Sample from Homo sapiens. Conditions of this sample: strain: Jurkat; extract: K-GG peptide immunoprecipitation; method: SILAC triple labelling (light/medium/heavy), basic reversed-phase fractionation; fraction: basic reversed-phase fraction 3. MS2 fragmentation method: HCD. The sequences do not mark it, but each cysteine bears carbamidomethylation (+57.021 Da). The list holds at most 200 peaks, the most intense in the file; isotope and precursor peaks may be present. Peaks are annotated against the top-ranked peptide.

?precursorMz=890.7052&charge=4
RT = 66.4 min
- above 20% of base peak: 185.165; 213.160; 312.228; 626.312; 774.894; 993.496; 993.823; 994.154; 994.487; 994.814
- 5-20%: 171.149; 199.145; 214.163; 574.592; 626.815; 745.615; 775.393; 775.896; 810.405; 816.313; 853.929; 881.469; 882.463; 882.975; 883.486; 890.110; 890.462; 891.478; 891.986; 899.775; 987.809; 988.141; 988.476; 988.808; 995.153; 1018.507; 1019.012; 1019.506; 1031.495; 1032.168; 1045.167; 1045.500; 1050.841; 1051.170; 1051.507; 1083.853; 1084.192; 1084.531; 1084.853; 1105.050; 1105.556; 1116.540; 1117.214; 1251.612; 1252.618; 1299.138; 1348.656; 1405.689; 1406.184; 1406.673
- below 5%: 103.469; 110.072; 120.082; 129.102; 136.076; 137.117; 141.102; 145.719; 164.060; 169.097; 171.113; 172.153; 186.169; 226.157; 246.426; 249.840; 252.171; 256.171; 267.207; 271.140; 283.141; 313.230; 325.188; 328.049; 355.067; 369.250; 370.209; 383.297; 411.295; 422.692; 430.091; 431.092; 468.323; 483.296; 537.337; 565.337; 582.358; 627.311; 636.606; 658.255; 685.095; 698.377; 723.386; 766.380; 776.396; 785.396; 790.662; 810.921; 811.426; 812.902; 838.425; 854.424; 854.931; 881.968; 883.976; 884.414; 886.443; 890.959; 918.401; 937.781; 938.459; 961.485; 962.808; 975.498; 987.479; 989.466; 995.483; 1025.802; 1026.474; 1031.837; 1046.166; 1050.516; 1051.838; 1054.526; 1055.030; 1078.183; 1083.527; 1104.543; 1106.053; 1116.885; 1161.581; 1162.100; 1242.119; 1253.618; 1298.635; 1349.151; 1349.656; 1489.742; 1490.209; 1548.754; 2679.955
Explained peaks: 1348.66 y(24)^2; 1405.69 y(25)^2; 1489.74 y(27)^2; 993.50 y(27)^3; 1031.50 y(28)^3; 1050.52 y(29)^3; 1083.53 y(30)^3; 812.90 y(30)^4; 1116.54 y(31)^3; 213.16 b(2); 312.23 b(3); 411.30 b(4); 468.32 b(5); 582.36 b(6); 565.34 b(6)-NH3; 185.17 a(2); 886.44 prec-NH3^4; 271.14 int. VGN; 283.14 int. NPA; 369.25 int. IVVG; 370.21 int. VVGN; 120.08 imm(F); 186.17 a(2) M+1; 214.16 b(2) M+1; 313.23 b(3) M+1; 993.82 y(27)^3 M+1; 994.15 y(27)^3 M+2; 994.49 y(27)^3 M+3; 1031.84 y(28)^3 M+1; 1032.17 y(28)^3 M+2; 1083.85 y(30)^3 M+1; 1084.19 y(30)^3 M+2; 1084.53 y(30)^3 M+3; 1349.15 y(24)^2 M+1; 1349.66 y(24)^2 M+2; 1406.18 y(25)^2 M+1
Best hit: VIVVGNPANTN(+0.98)CLTASKSAPSIPKENFSCLTRL
How sure: 30%
Alternatives: VIVVGNPANTNCLTASKSAPSIPKEN(+0.98)FSCLTRL (20%); VIVVGNPAN(+0.98)TNCLTASKSAPSIPKENFSCLTRL (10%)
The site of the modification is ambiguous.